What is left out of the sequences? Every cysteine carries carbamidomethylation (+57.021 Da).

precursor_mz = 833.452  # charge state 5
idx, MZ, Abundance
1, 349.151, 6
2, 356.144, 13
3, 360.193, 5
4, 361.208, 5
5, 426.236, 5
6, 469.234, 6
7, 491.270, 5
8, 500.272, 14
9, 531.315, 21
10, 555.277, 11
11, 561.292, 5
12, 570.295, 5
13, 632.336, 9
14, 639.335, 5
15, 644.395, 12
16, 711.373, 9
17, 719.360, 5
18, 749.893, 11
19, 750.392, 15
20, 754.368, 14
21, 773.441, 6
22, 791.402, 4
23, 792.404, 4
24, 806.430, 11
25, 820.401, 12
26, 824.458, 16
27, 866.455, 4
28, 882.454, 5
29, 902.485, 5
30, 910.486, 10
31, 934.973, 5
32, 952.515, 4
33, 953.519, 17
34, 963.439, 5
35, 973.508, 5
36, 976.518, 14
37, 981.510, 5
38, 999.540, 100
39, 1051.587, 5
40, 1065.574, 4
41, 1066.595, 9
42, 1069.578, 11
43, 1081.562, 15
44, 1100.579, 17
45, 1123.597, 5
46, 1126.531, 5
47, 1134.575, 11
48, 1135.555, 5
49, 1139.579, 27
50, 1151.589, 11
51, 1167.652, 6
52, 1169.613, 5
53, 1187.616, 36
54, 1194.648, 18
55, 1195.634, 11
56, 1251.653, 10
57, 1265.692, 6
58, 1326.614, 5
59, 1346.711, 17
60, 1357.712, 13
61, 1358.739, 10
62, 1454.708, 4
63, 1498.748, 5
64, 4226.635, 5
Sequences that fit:
#1 DKAGPHKEIYPYVIQELRPTLNELGISTPEELGLDKV via the M+1 peak, probability 90%
Mods: none
Monoisotopic mass: 4161.1998 Da
Backbone bonds with an ion: 17 of 36
From protein: Cytochrome c oxidase subunit 5A, mitochondrial (COX5A, P20674)
Precursor neutral mass: 4162.224 Da (M+1 peak)
Peak labels: 356.14 internal-PEE; 360.19 internal-PYV; 361.21 y3; 426.24 internal-PTLN; 469.23 b5; 491.27 y9-H2O++; 500.27 y9++; 531.32 y5; 555.28 internal-PTLNE; 561.29 b10-H2O++; 570.30 b10++; 639.34 internal-PEELGL; 644.40 y6; 749.89 b13++; 750.39 b13++ 13C; 773.44 y7; 806.43 b14++; 902.49 y8; 934.97 b16++; 976.52 b9; 981.51 y9-H2O; 999.54 y9; 1069.58 b18++; 1100.58 y10; 1139.58 b10; 1169.61 y11-H2O; 1187.62 y11; 1346.71 b23++; 1357.71 y13; 1498.75 b13

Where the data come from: The material is from Homo sapiens. Fragmentation type: HCD.